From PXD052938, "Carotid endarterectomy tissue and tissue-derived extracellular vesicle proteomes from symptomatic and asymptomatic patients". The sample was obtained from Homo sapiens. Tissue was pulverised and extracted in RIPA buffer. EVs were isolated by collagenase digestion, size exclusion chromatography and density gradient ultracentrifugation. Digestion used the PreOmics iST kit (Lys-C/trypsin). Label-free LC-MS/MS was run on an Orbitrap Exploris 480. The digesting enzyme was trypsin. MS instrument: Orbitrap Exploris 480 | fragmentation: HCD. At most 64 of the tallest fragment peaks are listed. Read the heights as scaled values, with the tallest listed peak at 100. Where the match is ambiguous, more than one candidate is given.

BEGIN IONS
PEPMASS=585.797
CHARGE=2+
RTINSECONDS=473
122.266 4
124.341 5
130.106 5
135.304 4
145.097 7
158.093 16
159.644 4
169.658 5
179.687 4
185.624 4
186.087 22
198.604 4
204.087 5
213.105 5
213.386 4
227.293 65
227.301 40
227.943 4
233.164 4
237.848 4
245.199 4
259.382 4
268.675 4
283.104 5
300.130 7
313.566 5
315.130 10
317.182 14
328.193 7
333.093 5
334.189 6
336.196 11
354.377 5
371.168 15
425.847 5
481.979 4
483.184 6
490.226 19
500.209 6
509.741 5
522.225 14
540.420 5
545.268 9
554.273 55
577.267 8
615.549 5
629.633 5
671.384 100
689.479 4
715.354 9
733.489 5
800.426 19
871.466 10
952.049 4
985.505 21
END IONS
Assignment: NANAEPAVQRT
How sure: 0.80
Neutral mass: 1169.579 Da
Ion assignments:
ion	m/z
y(6)+	671.38
y(6)++	336.20
y(7)+	800.43
y(8)+	871.47
y(9)+	985.51
b(2)+	186.09
b(3)+	300.13
b(4)+	371.17
b(5)+	500.21
b(3)-NH3+	283.10
b(5)-NH3+	483.18
a(2)+	158.09
internal NAE	315.13